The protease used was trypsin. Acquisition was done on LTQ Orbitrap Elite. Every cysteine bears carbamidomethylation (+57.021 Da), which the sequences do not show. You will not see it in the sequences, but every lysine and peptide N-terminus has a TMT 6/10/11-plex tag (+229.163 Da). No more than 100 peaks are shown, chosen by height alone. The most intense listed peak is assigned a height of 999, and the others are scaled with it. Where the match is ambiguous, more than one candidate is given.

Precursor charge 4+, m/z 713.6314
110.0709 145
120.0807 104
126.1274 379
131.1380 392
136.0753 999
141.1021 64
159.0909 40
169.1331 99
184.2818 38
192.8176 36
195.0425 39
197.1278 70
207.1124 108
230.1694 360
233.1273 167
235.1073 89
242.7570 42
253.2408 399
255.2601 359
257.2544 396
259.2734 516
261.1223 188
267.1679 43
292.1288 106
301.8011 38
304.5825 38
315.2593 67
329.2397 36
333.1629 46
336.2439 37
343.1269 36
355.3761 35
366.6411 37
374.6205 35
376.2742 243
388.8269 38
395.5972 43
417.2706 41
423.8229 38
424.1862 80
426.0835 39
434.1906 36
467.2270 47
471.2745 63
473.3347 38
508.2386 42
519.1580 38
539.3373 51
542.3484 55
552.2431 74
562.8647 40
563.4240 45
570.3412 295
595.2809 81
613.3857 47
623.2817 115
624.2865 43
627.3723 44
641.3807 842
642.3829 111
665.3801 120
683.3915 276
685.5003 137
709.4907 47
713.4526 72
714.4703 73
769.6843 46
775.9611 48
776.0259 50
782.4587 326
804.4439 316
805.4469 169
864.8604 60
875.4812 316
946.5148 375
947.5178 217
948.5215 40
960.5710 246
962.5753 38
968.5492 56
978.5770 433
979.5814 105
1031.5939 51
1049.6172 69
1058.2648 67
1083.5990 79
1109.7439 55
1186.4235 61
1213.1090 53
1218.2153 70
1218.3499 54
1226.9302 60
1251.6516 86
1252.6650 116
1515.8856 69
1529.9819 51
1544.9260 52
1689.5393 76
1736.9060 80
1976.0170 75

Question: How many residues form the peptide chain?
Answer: A total of 23 residues.

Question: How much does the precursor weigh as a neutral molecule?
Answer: Take the m/z, subtract 1.00728, multiply what remains by 4, and you get 2850.496 Da.

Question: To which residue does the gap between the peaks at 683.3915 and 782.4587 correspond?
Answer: The residue mass of valine (V) is 99.0684, which matches the gap of 99.0672.

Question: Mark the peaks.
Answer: 126.1274 reporter | 131.1380 reporter | 136.0753 imm(Y) | 169.1331 internal PV-CO | 197.1278 internal PV | 207.1124 internal AY-CO | 230.1694 cleaved tag | 233.1273 internal PY-CO | 235.1073 internal AY | 261.1223 internal PY | 292.1288 internal YQ | 376.2742 y1 | 424.1862 internal PYY | 471.2745 b3 | 539.3373 y2 | 542.3484 a4 | 552.2431 internal PYYQ | 570.3412 b4 | 613.3857 a5 | 623.2817 internal PYYQA | 624.2865 internal PYYQA 13C | 641.3807 b5 | 642.3829 b5 13C | 665.3801 y4-H2O | 683.3915 y4 | 782.4587 y5 | 804.4439 b6 | 805.4469 b6 13C | 875.4812 b7 | 946.5148 b8 | 947.5178 b8 13C | 948.5215 b8 13C2 | 960.5710 y7-H2O | 978.5770 y7 | 979.5814 y7 13C | 1049.6172 y8 | 1251.6516 b11 | 1252.6650 b11 13C

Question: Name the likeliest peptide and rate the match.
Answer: GPSVAYAAYAAPYYQAPVVGSYK
Conf.: near certain

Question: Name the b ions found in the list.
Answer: b3, b4, b5, b6, b7, b8 and b11.

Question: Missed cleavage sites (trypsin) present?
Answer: No, none.